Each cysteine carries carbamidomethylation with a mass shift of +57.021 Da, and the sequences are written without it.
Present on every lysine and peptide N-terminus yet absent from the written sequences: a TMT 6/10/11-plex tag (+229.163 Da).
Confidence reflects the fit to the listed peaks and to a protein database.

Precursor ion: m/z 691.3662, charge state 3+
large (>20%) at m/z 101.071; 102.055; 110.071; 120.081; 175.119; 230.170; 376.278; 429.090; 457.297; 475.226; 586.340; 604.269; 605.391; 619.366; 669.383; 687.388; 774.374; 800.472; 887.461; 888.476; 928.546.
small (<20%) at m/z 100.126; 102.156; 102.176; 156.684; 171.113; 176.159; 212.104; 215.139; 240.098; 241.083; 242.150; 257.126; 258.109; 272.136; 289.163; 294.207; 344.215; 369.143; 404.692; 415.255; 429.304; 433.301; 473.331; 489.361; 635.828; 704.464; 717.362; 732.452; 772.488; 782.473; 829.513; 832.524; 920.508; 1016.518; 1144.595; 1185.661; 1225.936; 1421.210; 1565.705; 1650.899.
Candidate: NLETLQQELGIEGENR, probability 0.99
Modified residues: only the fixed ones | Formula: C84[13C]4H147N24[15N]O32 | Calculated monoisotopic mass: 2071.0749 Da | Mass error: +0.9 ppm | Explained intensity: 56% | Backbone bonds with an ion: 11 of 15 | Protein: AFG3 like matrix AAA peptidase subunit 2 (Afg3l2, F1LN92) | Protein positions: 224-239 | Organism: Rattus norvegicus | Residues whose order the peaks leave open: Q6-E8, G10-I11, G13-E14
Annotation: 101.071 -> Imm-Q, 102.055 -> Imm-E, 171.113 -> int LG, 175.119 -> y1, 215.139 -> int TL, 230.170 -> whole tag, 240.098 -> int QE-H2O, 242.150 -> int LQ, 257.126 -> int QQ, 258.109 -> int QE, 272.136 -> y2-NH3, 289.163 -> y2, 344.215 -> b1, 429.304 -> a2, 457.297 -> b2, 475.226 -> y4, 586.340 -> b3, 604.269 -> y5, 669.383 -> b4-H2O, 687.388 -> b4, 774.374 -> y7, 800.472 -> b5, 887.461 -> y8

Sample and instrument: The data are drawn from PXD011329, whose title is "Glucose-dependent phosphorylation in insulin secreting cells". The sample is from Rattus norvegicus. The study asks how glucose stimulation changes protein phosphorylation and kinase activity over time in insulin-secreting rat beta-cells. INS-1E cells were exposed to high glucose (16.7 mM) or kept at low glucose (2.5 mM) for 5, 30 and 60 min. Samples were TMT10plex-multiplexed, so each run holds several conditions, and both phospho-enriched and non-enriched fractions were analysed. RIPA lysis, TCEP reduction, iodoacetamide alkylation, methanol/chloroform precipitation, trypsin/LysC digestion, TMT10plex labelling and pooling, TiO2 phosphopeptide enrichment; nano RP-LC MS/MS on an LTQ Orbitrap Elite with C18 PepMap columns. Digested with trypsin. Instrument used: LTQ Orbitrap Elite.